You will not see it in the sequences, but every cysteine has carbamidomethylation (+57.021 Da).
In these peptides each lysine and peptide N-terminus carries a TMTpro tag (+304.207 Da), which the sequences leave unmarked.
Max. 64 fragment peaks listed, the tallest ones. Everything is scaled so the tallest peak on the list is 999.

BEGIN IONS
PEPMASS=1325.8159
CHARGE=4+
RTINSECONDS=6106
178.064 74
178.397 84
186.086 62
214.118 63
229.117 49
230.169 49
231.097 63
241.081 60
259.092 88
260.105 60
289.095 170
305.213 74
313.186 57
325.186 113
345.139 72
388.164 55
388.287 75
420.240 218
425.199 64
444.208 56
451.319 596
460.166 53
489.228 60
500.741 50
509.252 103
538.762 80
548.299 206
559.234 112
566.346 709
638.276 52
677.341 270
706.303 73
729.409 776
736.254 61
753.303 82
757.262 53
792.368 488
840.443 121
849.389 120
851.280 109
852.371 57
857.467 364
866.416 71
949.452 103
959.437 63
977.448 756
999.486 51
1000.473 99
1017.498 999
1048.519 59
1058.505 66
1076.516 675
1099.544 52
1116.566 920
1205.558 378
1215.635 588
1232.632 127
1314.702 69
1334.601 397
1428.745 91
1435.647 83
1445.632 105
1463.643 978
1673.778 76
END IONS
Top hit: DGAEDGQVEEEPLNS[Phospho]EDDVS[Phospho]DEEGQELFDTENVVVCQYDK
How sure: 65%
Not ruled out: DGAEDGQVEEEPLNS[Phospho]EDDVSDEEGQELFDT[Phospho]ENVVVCQYDK [20%]; DGAEDGQVEEEPLNSEDDVS[Phospho]DEEGQELFDT[Phospho]ENVVVCQYDK [15%]
Positional isomers that this scan does not fully resolve.
Organism: Homo sapiens; Precursor neutral mass: 5299.234 Da
Peaks accounted for for the leading candidate: {"y1": 451.32, "y2": 566.35, "y3": 729.41, "y4": 857.47, "y5": 1017.50, "y5^2": 509.25, "y6": 1116.57, "y7": 1215.64, "y8": 1314.70, "y9": 1428.75, "b1": 420.24, "b3": 548.30, "b4": 677.34, "b5": 792.37, "b6": 849.39, "b7": 977.45, "b8": 1076.52, "b9": 1205.56, "b10": 1334.60, "b11": 1463.64, "b13": 1673.78, "y4-17": 840.44, "y5-18": 999.49, "y5-17": 1000.47, "y5-17^2": 500.74, "y6-17": 1099.54, "b7-18": 959.44, "b8-18": 1058.51, "b11-18": 1445.63, "a7": 949.45, "a8": 1048.52, "a11": 1435.65, "internal-GQ": 186.09, "internal-NV": 214.12, "internal-VE": 229.12, "internal-TE": 231.10, "internal-EE-18": 241.08, "internal-EE": 259.09, "internal-VC": 260.11, "internal-CQ": 289.10, "internal-NVV": 313.19, "internal-PLN": 325.19, "internal-TEN": 345.14, "internal-VCQ": 388.16, "internal-TENV": 444.21, "internal-DTEN": 460.17, "internal-PLNS[Phospho]ED": 736.25, "cleaved tag": 305.21}

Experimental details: Source species: Homo sapiens. For digestion, trypsin was used. The fragmentation method was HCD, and the measurements were made on Orbitrap Fusion Lumos.